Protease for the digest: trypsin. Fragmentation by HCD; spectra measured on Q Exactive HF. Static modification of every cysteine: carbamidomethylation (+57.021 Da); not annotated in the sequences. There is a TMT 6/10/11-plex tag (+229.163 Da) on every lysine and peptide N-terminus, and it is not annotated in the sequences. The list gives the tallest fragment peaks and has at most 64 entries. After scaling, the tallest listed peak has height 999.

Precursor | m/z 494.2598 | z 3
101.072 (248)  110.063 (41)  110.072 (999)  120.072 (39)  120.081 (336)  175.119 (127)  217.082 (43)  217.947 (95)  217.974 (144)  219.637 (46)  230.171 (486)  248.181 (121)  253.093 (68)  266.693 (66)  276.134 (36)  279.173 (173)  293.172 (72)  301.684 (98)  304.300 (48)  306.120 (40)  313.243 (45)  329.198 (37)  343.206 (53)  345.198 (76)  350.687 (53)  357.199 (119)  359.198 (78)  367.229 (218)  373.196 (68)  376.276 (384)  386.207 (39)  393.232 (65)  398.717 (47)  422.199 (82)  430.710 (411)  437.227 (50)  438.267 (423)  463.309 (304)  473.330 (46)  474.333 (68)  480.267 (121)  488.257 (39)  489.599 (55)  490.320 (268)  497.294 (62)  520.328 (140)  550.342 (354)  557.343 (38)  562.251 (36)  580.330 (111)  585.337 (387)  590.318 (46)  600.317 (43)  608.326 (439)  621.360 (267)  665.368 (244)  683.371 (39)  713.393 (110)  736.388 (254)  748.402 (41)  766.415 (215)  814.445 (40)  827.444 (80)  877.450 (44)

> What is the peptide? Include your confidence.
YSQHDMNK
Estimated confidence: 0.99

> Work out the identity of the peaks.
376.28 y1, 490.32 y2, 621.36 y3, 736.39 y4, 437.23 y5^2, 393.23 b1, 480.27 b2, 608.33 b3, 373.20 b4^2, 430.71 b5^2, 590.32 b3-H2O, 422.20 b5-NH3^2, 580.33 a3, 488.26 parent-H2O^3, 101.07 imm(Q), 110.07 imm(H), 230.17 tag ion
Further peaks fit a co-eluting peptide: HAFQTDSSK, 3+, precursor 493.61. Ions: 438.27 b2, 463.31 y2, 550.34 y3, 585.34 b3, 665.37 y4, 713.39 b4, 766.42 y5, 814.45 b5